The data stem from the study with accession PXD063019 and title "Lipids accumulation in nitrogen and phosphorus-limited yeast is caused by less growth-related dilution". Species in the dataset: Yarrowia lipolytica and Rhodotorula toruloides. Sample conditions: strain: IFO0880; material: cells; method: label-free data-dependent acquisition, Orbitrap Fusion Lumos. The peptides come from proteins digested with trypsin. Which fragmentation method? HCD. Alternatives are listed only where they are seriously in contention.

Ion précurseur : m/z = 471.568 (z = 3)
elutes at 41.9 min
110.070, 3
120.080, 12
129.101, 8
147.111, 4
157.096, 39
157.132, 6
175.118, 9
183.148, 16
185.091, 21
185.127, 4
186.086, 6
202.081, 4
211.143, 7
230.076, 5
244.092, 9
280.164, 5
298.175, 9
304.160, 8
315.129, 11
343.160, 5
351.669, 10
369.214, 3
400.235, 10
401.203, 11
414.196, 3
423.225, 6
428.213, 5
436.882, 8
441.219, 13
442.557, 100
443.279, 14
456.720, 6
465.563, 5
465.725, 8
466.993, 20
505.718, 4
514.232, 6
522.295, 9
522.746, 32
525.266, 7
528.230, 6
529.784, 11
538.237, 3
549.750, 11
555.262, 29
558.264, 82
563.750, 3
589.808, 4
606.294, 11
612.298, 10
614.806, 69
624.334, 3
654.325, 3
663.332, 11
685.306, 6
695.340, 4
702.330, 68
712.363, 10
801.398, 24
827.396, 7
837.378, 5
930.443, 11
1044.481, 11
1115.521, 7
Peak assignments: {"y(1)": 175.118, "y(2)": 304.160, "y(3)": 441.219, "y(4)": 555.262, "y(5)": 702.330, "y(5)^2": 351.669, "y(6)": 801.398, "y(6)^2": 401.203, "y(7)": 930.443, "y(7)^2": 465.725, "y(8)": 1044.481, "y(8)^2": 522.746, "y(9)": 1115.521, "y(9)^2": 558.264, "y(10)^2": 614.806, "y(11)^2": 663.332, "y(11)^3": 442.557, "b(2)": 185.091, "b(3)": 298.175, "b(4)": 369.214, "b(6)": 612.298, "y(4)-17": 538.237, "y(5)-17": 685.306, "y(7)-18^2": 456.720, "y(8)-17^2": 514.232, "y(9)-17^2": 549.750, "y(10)-17^2": 606.294, "y(11)-18^2": 654.325, "b(3)-18": 280.164, "a(2)": 157.096, "precursor-18^3": 465.563, "int LA-28": 157.132, "int PL-28": 183.148, "int LA": 185.127, "int AN": 186.086, "int PL": 211.143, "int NE": 244.092, "int ANE": 315.129, "int NEV": 343.160, "int ANEV": 414.196, "int LANE": 428.213, "int PLANE": 525.266, "int PLANEV": 624.334, "Imm-H": 110.070, "Imm-F": 120.080}
Peptide matches:
* SPLANEVFNHER, probability 0.99
PTMs: none
Theoretical neutral mass: 1411.6844 Da
Matched intensity: 84%
Backbone bonds with an ion: 11 of 11
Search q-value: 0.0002
Measured neutral mass: 1411.682 Da
Residues the ladder does not order: none